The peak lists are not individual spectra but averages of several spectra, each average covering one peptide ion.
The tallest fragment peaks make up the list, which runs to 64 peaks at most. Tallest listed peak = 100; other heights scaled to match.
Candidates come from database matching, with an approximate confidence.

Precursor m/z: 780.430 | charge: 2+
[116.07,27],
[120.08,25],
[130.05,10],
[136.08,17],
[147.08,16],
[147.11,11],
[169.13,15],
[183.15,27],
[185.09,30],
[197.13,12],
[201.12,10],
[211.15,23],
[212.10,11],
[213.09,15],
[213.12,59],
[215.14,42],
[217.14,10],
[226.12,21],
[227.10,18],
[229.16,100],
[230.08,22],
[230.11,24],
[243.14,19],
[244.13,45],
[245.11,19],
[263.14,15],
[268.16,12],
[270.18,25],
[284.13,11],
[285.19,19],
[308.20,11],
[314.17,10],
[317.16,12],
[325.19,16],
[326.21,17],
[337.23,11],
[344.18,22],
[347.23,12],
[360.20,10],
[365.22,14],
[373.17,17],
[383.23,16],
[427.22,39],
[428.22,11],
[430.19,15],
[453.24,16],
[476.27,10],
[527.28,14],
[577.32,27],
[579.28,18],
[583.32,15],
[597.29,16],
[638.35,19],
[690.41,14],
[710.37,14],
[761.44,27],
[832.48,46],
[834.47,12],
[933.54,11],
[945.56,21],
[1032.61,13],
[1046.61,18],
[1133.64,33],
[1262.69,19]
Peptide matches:
#1 [Acetyl]-AALESTLAAITESLK (confident, 99%)
Chemical formula: C68H118N16O25; Calculated mass: 1558.8454 Da; Intensity explained: 31%; Bonds covered: 12 of 14; From protein: DNA-binding protein HU-alpha (hupA, P0ACF0); Position in protein: 23-37; Protein's organism: Escherichia coli; Residues the ladder does not order: A1-A2, S13-L14
Ions assigned: y1 (147.11); b2 (185.09); a3 (270.18); int(ALE) (314.17); int(ITE) (344.18); y3 (347.23); b4 (427.22); b4 M+1 (428.22); y4 (476.27); y5 (577.32); b6-18 (597.29); y6 (690.41); b7-18 (710.37); y7 (761.44); y8 (832.48); y9 (945.56); y10 (1046.61); y11 (1133.64); y12 (1262.69)

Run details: This one is from Escherichia coli. Fragmentation type: HCD.